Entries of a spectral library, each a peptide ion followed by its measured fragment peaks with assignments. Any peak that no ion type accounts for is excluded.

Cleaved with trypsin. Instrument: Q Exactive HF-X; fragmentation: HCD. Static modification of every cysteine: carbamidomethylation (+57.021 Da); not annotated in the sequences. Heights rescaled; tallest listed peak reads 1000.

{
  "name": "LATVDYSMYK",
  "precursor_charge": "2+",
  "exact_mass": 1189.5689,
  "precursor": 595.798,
  "MZ": [806.349,157.136,185.131,1006.467,129.104,905.422,147.115,136.078,453.218,691.322,310.180,1077.504,528.256,530.248,268.169,130.088,286.180,444.211,441.219],
  "RelativeIntensity": [1000,994,876,692,568,521,408,403,371,348,305,281,244,241,232,217,204,178,149],
  "label": ["y6","a2","b2","y8","y1-H2O","y7","y1","imm(Y)","y7^2+","y5","y2","y9","y4","y9-H2O^2+","b3-H2O","y1-NH3","b3","y7-H2O^2+","y3"]
}
Estimated confidence: 99%

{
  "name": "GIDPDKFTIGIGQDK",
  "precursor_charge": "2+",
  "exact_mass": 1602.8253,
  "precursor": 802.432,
  "MZ": [659.863,617.333,447.226,143.120,978.537,129.104,831.467,171.115,717.379,341.186,262.143,147.115,286.143,730.420,1318.716,987.526,120.083,1106.639,213.090,553.823,651.354,650.859,244.132,488.256,773.393,1157.628,328.119,560.314,702.391,1044.557,229.121,611.336,130.088,390.204,301.117,793.423,1221.655,874.443,372.192],
  "RelativeIntensity": [1000,424,424,304,293,288,238,231,229,220,208,199,189,144,124,117,107,100,97,95,89,86,78,77,73,72,71,63,61,60,58,50,49,48,47,47,45,43,41],
  "label": ["y12^2+","y6","y4","a2","y9","y1-H2O","y8","b2","y13^2+","int PDK","y2","y1","b3","y7","y12","b9","imm(F)","y10","int DP","y10^2+","y12-NH3^2+","y12-H2O^2+","y2-H2O","int PDKF","b7","b11","int DPD","y5","int PDKFTI","b10","int ID","y11^2+","y1-NH3","y3","int GQD","prec-H2O^2+","y11","b8","y3-H2O"]
}
Estimated confidence: 99%

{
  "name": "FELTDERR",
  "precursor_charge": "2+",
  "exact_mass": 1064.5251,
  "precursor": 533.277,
  "MZ": [120.083,277.122,395.220,249.127,175.121,659.325,772.405,331.224,789.428,459.741,524.768,524.272,390.209,443.242,112.089,558.276,891.429,676.343,658.335,102.057,901.445,338.676],
  "RelativeIntensity": [1000,304,298,249,203,126,126,115,81,67,59,55,45,44,42,41,39,37,36,34,32,27],
  "label": ["imm(F)","b2","y6^2+","a2","y1","y5-NH3","y6-NH3","y2","y6","y7^2+","prec-NH3^2+","prec-H2O^2+","b3","y3-NH3","imm(R-NH3)","y4-NH3","b7","y5","y5-H2O","imm(E)","y7-NH3","y5^2+"]
}
Estimated confidence: 99%